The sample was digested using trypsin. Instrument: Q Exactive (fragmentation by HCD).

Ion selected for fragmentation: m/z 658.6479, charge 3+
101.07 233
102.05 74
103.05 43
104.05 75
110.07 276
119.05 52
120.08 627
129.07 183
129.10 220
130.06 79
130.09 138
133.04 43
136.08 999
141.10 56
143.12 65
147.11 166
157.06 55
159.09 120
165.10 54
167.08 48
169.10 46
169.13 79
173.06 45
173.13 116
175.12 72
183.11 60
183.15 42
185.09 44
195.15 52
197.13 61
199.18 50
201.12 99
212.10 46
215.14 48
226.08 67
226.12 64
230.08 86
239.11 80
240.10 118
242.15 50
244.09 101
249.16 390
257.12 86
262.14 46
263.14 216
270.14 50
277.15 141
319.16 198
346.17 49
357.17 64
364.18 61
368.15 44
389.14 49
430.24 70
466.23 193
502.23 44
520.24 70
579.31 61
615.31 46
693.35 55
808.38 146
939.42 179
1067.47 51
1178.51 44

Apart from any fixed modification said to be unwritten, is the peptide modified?
The answer is no.

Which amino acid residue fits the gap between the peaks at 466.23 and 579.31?
Difference 113.08, in line with leucine or isoleucine (L/I) (residue mass 113.08).

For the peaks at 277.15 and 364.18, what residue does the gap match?
The step is 87.03; serine (S) has residue mass 87.03 and matches it.

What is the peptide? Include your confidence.
1. YLSSSIQQQMDNLFGDK (confidence 99%)

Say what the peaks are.
101.07 = Q immonium; 104.05 = M immonium; 120.08 = F immonium; 129.10 = y1-H2O; 130.09 = y1-NH3; 136.08 = Y immonium; 147.11 = y1; 173.06 = GD internal; 173.13 = LS-CO internal; 183.11 = LS-H2O internal; 201.12 = LS internal; 230.08 = DN internal; 242.15 = IQ internal; 249.16 = a2; 257.12 = QQ internal; 262.14 = y2; 277.15 = b2; 319.16 = y3; 346.17 = b3-H2O; 364.18 = b3; 466.23 = y4; 520.24 = b5-H2O; 579.31 = y5; 693.35 = y6; 808.38 = y7; 939.42 = y8; 1067.47 = y9; 1178.51 = y10-NH3

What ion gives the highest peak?
m/z 136.08 is identified as Y immonium, representing the immonium ion of tyrosine.